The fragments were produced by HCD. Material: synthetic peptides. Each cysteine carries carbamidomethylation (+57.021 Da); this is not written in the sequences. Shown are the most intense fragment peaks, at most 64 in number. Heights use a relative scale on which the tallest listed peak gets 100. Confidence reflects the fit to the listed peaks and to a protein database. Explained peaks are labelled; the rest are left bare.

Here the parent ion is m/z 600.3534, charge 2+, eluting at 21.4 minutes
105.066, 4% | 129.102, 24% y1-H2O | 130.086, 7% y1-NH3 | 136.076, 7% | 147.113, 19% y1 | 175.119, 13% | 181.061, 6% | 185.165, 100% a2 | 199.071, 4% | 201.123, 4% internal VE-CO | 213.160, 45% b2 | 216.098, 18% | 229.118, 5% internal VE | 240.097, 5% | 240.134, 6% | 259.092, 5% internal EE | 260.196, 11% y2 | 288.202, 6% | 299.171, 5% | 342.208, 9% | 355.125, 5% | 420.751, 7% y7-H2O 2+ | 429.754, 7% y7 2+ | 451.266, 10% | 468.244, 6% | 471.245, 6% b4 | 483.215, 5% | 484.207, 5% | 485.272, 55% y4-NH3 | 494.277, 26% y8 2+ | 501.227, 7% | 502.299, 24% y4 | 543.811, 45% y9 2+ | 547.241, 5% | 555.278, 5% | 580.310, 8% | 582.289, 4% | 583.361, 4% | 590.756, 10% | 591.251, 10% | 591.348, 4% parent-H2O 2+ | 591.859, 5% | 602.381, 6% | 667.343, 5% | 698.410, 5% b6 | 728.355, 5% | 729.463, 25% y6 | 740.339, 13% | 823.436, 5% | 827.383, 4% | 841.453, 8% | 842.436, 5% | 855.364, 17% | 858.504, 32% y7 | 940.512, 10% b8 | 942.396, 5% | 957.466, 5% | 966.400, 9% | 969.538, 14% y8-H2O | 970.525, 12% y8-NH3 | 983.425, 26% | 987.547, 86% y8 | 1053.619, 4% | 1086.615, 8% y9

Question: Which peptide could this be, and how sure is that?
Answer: LVEEKVNQLK
Est. probability: 99%

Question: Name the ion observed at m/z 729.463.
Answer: The signal at m/z 729.463 is annotated y6: the last 6 residues (KVNQLK), charge 1+.

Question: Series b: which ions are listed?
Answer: b2, b4, b6 and b8.

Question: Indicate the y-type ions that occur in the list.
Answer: y1, y2, y4, y6, y7, y8 and y9.